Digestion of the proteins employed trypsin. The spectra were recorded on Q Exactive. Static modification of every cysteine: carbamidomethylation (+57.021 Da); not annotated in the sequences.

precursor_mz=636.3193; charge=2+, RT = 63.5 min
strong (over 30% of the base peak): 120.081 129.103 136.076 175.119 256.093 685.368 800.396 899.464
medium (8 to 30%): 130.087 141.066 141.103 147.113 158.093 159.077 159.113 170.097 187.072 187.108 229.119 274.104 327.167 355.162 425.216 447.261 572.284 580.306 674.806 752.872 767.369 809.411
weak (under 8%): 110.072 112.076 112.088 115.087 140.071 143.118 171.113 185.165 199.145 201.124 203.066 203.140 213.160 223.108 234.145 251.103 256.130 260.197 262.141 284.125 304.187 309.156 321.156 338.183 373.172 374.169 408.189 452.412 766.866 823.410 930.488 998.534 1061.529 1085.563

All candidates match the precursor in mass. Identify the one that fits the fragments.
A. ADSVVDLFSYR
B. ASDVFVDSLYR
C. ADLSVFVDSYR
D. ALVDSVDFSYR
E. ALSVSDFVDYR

ADSVVDLFSYR, candidate A.

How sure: confident
Annotated peaks: 175.119 (y1); 338.183 (y2); 425.216 (y3); 572.284 (y4); 685.368 (y5); 800.396 (y6); 899.464 (y7); 998.534 (y8); 1085.563 (y9); 187.072 (b2); 274.104 (b3); 373.172 (b4); 158.093 (y1-NH3); 321.156 (y2-NH3); 408.189 (y3-NH3); 256.093 (b3-H2O); 355.162 (b4-H2O); 159.077 (a2); 159.113 (int. SV-CO); 187.108 (int. SV); 199.145 (int. VV); 201.124 (int. DL-CO); 203.066 (int. DS); 223.108 (int. SY-CO); 229.119 (int. DL); 251.103 (int. SY); 112.088 (imm. R-NH3); 120.081 (imm. F); 136.076 (imm. Y)